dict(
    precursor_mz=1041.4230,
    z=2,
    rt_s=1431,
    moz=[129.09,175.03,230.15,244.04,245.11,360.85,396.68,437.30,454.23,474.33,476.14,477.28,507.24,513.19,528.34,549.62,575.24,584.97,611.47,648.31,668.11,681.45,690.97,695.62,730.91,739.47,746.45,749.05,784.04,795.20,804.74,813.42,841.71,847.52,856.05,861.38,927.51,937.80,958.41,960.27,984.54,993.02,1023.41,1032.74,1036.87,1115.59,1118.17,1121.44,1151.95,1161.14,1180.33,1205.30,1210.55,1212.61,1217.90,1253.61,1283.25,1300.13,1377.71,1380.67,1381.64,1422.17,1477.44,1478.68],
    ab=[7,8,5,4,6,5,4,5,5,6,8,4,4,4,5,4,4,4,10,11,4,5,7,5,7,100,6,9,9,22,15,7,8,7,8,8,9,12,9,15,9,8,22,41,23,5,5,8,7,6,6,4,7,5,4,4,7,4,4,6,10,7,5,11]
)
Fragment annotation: 175.03 -> y1, 648.31 -> y5, 1380.67 -> y13, 690.97 -> y13++, 739.47 -> y14++, 861.38 -> y16++, 984.54 -> y18++, 230.15 -> b2, 476.14 -> b4, 1205.30 -> b11, 244.04 -> y2-H2O, 245.11 -> y2-NH3, 746.45 -> y6-NH3, 1121.44 -> y10-H2O, 1032.74 -> parent-H2O++
Candidate peptides: {"NDMDEPPSGDFGGDEEKSR": 0.99}
Precursor error: +1.7 ppm; Intensity explained: 38%; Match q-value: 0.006; Source protein: Chromodomain-helicase-DNA-binding protein 4 (Chd4, Q6PDQ2); Position in protein: 571-589; Taxon: Mus musculus; Measured neutral mass: 2080.831 Da

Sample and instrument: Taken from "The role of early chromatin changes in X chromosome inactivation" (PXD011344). Sampled organism(s): Mus musculus. Conditions of this sample: strain: TX1072 female embryonic stem cell line or derived clone; material: embryonic stem cell nuclear extract; extract: anti-FLAG immunoprecipitation, on-bead digest. Proteolysis was carried out with trypsin. Instrument used: Orbitrap Fusion. Fragmentation used: HCD. Fragment masses are of low resolution, good to about 0.5 m/z.